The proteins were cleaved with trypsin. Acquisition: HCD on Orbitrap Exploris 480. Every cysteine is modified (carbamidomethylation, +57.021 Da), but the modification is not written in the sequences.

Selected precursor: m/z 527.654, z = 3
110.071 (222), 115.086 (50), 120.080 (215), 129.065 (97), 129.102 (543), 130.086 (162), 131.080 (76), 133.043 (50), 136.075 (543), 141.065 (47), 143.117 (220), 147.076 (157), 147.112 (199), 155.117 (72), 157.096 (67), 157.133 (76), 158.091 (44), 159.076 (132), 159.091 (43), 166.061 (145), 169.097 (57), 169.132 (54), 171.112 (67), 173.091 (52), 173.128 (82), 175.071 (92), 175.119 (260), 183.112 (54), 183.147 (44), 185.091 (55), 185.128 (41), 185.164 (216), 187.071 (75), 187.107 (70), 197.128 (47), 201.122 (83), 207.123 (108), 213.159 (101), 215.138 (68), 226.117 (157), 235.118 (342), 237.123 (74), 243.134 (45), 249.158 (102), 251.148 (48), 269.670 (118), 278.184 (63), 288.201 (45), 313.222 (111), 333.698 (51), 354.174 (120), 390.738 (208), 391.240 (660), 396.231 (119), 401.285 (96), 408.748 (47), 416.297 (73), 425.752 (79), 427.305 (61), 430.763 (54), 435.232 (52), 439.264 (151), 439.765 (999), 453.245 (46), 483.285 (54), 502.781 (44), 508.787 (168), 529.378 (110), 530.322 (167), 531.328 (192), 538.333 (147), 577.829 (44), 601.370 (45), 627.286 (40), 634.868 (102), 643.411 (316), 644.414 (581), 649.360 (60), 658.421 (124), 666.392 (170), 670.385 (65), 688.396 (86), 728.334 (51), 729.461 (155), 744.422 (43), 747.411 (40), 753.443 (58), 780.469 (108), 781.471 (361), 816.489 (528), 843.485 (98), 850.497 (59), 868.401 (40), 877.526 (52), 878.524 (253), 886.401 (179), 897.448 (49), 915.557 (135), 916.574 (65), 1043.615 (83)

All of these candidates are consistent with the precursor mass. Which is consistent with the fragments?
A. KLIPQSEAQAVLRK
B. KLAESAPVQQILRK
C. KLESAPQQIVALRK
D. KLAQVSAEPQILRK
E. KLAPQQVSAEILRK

Selected: E, KLAPQQVSAEILRK. Matched b and y ions: 3 for A, 6 for B, 3 for C, 6 for D and 16 for E.

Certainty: 99%
Peak labels: 129.102 = y(1)-H2O | 130.086 = y(1)-NH3 | 147.112 = y(1) | 197.128 = b(4)-NH3++ | 269.670 = b(5)++ | 313.222 = b(3) | 333.698 = b(6)++ | 408.748 = y(7)++ | 416.297 = y(3) | 529.378 = y(4) | 538.333 = b(5) | 577.829 = y(10)-NH3++ | 634.868 = y(11)++ | 649.360 = b(6)-NH3 | 658.421 = y(5) | 666.392 = b(6) | 670.385 = y(12)++ | 729.461 = y(6) | 816.489 = y(7) | 915.557 = y(8) | 1043.615 = y(9)